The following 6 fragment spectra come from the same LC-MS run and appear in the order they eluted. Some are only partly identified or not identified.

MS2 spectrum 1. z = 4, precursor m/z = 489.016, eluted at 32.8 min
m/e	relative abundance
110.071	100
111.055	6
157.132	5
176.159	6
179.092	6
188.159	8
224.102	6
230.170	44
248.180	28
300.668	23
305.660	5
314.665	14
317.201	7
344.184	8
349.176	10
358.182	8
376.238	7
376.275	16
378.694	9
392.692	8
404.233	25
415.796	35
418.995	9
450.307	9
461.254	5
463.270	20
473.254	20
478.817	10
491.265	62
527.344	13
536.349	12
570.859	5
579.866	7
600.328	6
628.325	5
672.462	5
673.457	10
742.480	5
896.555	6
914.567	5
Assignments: imm. H at 110.071; tag ion at 230.170; b4-H2O++ at 305.660; b4++ at 314.665; b1 at 317.201; b5-H2O++ at 349.176; b5++ at 358.182; a2 at 376.238; y1 at 376.275; b6-H2O++ at 392.692; b2 at 404.233; y3++ at 415.796; y4-H3PO4++ at 450.307; a3 at 463.270; b3-H2O at 473.254; y5-H3PO4++ at 478.817; b3 at 491.265; y6-H3PO4++ at 527.344; y7-H3PO4++ at 570.859; a4 at 600.328; b4 at 628.325
Rank 1: (+229.16)-SSSHSSPGS(+79.97)PK(+229.16)K(+229.16) 85% or (+229.16)-SSSHSS(+79.97)PGSPK(+229.16)K(+229.16) 10%
Same sequence; the site is what is uncertain.

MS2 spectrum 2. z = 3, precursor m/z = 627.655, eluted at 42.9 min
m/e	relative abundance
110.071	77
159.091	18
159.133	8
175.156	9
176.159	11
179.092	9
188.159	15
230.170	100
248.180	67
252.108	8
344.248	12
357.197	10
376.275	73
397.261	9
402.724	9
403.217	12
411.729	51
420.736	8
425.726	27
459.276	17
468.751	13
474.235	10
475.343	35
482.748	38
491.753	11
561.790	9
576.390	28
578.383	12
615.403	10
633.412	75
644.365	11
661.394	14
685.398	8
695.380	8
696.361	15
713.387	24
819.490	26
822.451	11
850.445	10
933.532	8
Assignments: imm. H at 110.071; imm. W at 159.091; tag ion at 230.170; int(HN) at 252.108; b6-H3PO4++ at 357.197; y1 at 376.275; b7-H3PO4++ at 425.726; y2 at 475.343; b8-H3PO4++ at 482.748; y3 at 576.390; y4-H2O at 615.403; y4 at 633.412; b5 at 644.365; b6-H3PO4 at 713.387; y5 at 819.490; b7-H3PO4 at 850.445; y6 at 933.532
Rank 1: (+229.16)-RGGSGS(+79.97)HNWGTVK(+229.16) 90% or (+229.16)-RGGS(+79.97)GSHNWGTVK(+229.16) 5%
Same sequence; the site is what is uncertain.

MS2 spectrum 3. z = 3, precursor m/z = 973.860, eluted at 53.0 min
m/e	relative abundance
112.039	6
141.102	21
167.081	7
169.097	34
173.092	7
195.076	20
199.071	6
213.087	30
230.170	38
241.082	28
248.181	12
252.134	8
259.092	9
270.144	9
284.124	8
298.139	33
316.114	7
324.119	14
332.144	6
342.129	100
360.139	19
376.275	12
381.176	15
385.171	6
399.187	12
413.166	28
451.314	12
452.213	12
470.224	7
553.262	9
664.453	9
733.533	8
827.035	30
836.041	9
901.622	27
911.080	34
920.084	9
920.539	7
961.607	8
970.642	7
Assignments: int(AP-CO) at 141.102; int(AP) at 169.097; int(TA) at 173.092; tag ion at 230.170; b2-H2O at 241.082; int(TAP-H2O) at 252.134; b2 at 259.092; int(TAP) at 270.144; int(PAE) at 298.139; a3 at 332.144; b3-H2O at 342.129; b3 at 360.139; y1 at 376.275; int(ETAP) at 399.187; b4-H2O at 413.166; y4++ at 451.314; int(PAETA) at 470.224; y6-H3PO4++ at 664.453; y2 at 733.533; y9-H3PO4++ at 827.035; y4 at 901.622; y11-H3PO4++ at 911.080; y12-H3PO4++ at 961.607; y5-H3PO4 at 970.642
Rank 1: (+42.01)-SETAPAETATPAPVEK(+229.16)S(+79.97)PAK(+229.16)K(+229.16) 98%

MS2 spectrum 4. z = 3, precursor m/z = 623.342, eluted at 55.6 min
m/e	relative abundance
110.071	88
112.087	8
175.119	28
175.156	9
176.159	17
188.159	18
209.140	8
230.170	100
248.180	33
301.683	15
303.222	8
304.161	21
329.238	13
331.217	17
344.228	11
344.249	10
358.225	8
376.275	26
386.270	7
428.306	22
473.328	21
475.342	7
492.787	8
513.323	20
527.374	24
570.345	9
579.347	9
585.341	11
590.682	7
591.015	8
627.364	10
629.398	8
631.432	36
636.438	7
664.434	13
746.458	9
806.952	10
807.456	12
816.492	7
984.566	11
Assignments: imm. R-NH3 at 112.087; y1 at 175.119; tag ion at 230.170; b3-H3PO4++ at 301.683; y2 at 304.161; b4-H3PO4++ at 358.225; b1 at 386.270; y6++ at 492.787; precursor-H3PO4+++ at 590.682; precursor-H3PO4+++ iso1 at 591.015; y6 at 984.566
Rank 1: (+229.16)-RFS(+79.97)LAPPK(+229.16)EER 90%

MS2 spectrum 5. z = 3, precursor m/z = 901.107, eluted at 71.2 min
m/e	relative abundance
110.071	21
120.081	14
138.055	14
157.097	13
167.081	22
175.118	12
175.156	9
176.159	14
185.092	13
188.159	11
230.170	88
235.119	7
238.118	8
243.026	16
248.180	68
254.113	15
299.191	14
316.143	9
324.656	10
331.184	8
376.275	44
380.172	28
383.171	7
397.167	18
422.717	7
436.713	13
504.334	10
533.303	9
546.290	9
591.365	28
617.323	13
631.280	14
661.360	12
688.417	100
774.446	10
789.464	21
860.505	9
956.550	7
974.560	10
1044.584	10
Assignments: imm. H at 110.071; imm. F at 120.081; int(SP-CO) at 157.097; int(SP-H2O) at 167.081; int(SP) at 185.092; tag ion at 230.170; int(PH) at 235.119; b3++ at 316.143; b4-H3PO4++ at 331.184; y1 at 376.275; b4++ at 380.172; b1 at 397.167; b5++ at 436.713; y2 at 504.334; b3-H3PO4 at 533.303; y3 at 591.365; b3 at 631.280; b4-H3PO4 at 661.360; y4 at 688.417; b5-H3PO4 at 774.446; y5 at 789.464; y6 at 860.505; b7-H3PO4 at 974.560; y8 at 1044.584
Rank 1: (+229.16)-S(+79.97)PHQLLSPSSFS(+79.97)PSATPSQK(+229.16) 60% or (+229.16)-S(+79.97)PHQLLSPS(+79.97)SFSPSATPSQK(+229.16) 20% or (+229.16)-S(+79.97)PHQLLSPSS(+79.97)FSPSATPSQK(+229.16) 15% or (+229.16)-S(+79.97)PHQLLS(+79.97)PSSFSPSATPSQK(+229.16) 5%
Same sequence; the site is what is uncertain.

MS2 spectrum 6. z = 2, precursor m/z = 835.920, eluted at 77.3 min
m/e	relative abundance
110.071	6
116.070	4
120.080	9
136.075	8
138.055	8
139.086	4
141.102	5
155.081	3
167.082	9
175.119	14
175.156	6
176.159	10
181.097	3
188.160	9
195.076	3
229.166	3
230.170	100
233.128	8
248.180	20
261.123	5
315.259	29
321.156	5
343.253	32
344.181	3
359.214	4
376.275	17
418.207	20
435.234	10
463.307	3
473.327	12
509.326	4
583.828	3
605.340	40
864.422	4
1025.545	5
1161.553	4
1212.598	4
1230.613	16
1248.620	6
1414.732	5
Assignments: imm. Y at 136.075; y1 at 175.119; tag ion at 230.170; int(PY-CO) at 233.128; int(PY) at 261.123; a1 at 315.259; y2-NH3 at 321.156; b1 at 343.253; y3-NH3 at 418.207; y3 at 435.234; b3-H3PO4 at 509.326; y5 at 605.340; y8 at 864.422; b9-H3PO4 at 1025.545; y12-H3PO4 at 1230.613
Rank 1: (+229.16)-LPS(+79.97)LSGSDGIPYR 80% or (+229.16)-LPSLS(+79.97)GSDGIPYR 20%
Same sequence; the site is what is uncertain.

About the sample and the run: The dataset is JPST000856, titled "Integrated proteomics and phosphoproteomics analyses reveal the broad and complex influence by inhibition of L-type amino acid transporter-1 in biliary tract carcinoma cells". Source organism: Homo sapiens. Conditions of this sample: strain: KKU-213; material: biliary tract cancer cells; extract: IMAC phosphopeptide enrichment. Cleavage enzyme: trypsin. Measurements were performed with Q Exactive as the instrument.